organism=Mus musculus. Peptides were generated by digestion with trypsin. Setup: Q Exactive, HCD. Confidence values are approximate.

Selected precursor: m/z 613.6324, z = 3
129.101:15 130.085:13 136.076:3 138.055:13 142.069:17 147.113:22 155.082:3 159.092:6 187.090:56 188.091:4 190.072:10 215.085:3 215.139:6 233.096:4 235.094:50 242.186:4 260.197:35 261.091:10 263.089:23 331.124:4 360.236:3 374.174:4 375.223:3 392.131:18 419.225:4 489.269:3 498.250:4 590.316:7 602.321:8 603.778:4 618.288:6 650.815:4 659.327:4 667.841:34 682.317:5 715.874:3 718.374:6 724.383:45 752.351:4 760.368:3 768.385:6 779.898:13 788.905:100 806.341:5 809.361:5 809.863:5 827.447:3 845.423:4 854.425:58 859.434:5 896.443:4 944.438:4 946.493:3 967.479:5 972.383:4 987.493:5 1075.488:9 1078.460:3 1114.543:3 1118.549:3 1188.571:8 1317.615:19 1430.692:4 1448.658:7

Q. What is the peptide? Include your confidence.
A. MMEIMTREVQTNDLK
Reliability: 0.99

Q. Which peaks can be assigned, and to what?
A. y1 147.113, y2 260.197, y3 375.223, y4 489.269, y5 590.316, y6 718.374, y8 946.493, y10²⁺ 602.321, y11²⁺ 667.841, y12²⁺ 724.383, y13²⁺ 788.905, y14²⁺ 854.425, b2 263.089, b3 392.131, y1-H2O 129.101, y1-NH3 130.085, y2-H2O 242.186, y11-NH3²⁺ 659.327, y12-NH3²⁺ 715.874, y13-H2O²⁺ 779.898, y14-H2O²⁺ 845.423, a2 235.094, int. MT-H2O 215.085, int. MT 233.096, int. ME 261.091, int. TND 331.124, int. MEI 374.174
Apparently also in the isolation window: AM[+15.9949]DSDWFAQNYMGRK (3+), giving y3 360.236, y6 768.385, y7 896.443, y8 967.479, y9 1114.543